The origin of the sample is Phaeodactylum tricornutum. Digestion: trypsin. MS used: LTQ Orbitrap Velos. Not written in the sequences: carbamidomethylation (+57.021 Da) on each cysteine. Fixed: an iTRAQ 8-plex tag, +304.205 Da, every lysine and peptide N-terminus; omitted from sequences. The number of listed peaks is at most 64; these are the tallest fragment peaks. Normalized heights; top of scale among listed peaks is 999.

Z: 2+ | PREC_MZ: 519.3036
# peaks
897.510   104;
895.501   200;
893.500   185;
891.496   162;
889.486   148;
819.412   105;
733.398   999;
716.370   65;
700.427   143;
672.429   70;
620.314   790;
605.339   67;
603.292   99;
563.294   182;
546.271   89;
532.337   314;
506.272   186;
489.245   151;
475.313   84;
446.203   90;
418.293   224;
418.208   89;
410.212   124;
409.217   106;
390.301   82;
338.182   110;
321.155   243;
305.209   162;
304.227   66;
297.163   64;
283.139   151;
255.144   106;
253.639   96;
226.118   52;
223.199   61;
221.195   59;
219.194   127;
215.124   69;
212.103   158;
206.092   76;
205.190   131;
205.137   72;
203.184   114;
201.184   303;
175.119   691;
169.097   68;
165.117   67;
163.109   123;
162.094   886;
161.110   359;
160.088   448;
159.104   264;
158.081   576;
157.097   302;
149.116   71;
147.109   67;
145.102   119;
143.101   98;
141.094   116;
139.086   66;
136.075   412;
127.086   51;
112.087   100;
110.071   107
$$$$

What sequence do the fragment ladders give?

The neutral mass of the precursor (m/z 519.3036, 2+) is 1036.593 Da.

y-ion ladder, read starting at the C-terminus, from H2O plus a proton (19.018):
y1 175.119: +156.101 = R
y2 338.182: +163.063 = Y
y3 409.217: +71.035 = A
y4 506.272: +97.055 = P
y5 563.294: +57.022 = G
y6 620.314: +57.020 = G
Gap between the last y ion and the whole peptide (MH+): 417.29 = L/I with the terminal +304.21

b-ion series, N-terminus onward, starting at 1.007 (a proton):
b1 418.293: +417.286 = L/I with the terminal +304.21
b2 475.313: +57.020 = G
b3 532.337: +57.024 = G
b5 700.427: +168.090 = tentatively A + P, order unknown
Whole peptide (MH+, less water) minus the last b ion: 319.16 = tentatively R + Y, order unknown

So the match is IGGPAYR, and its mass works out to 1036.597 Da. The mass differences alone cannot distinguish L from I.

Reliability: 99%
Peak labels: 112.087: immonium R-NH3, 136.075: immonium Y, 175.119: y1, 212.103: int GGP, 226.118: int GPA, 253.639: y4++, 283.139: int GGPA, 305.209: cleaved tag, 321.155: y2-NH3, 338.182: y2, 390.301: a1, 409.217: y3, 418.293: b1, 475.313: b2, 489.245: y4-NH3, 506.272: y4, 532.337: b3, 546.271: y5-NH3, 563.294: y5, 603.292: y6-NH3, 620.314: y6, 672.429: a5, 700.427: b5